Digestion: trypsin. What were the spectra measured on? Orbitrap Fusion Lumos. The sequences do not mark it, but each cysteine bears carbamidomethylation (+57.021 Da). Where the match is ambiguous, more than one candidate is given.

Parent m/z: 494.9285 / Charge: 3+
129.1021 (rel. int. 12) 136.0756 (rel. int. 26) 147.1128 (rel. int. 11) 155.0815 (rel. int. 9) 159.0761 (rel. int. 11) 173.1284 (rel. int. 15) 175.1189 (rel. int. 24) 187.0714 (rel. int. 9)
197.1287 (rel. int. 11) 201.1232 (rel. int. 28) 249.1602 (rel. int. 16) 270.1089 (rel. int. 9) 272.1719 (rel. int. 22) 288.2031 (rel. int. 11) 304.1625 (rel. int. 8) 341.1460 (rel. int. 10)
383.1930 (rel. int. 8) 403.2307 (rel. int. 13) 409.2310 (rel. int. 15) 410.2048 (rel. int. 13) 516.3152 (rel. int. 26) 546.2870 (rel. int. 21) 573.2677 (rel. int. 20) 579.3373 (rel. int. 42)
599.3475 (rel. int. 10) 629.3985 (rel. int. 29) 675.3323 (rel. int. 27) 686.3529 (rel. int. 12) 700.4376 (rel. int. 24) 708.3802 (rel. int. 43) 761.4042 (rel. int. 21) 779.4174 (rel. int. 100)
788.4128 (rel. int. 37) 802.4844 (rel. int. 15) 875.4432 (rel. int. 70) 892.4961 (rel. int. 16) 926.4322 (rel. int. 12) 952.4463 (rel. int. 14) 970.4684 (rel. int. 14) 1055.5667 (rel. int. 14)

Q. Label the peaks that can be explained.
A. y1 at 175.1189 | y2 at 272.1719 | y3 at 409.2310 | y5 at 579.3373 | y6 at 708.3802 | y7 at 779.4174 | y8 at 892.4961 | y9 at 1055.5667 | y7-H2O at 761.4042 | b4-H2O at 410.2048 | b5-H2O at 573.2677 | b6-H2O at 686.3529 | internal AD-CO at 159.0761 | internal AD at 187.0714 | immonium Y at 136.0756

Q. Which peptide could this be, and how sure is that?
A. QADLYIAEGLHPR [99%]

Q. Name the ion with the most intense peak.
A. Assignment for m/z 779.4174: y7, i.e. the last 7 residues (AEGLHPR), charge 1+.

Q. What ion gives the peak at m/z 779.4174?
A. m/z 779.4174 is identified as y7, representing the last 7 residues (AEGLHPR), charge 1+.

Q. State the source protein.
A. T-complex protein 1 subunit zeta (g.21660, A0A1B6G1D0, Cuerna arida), residues 105 to 117.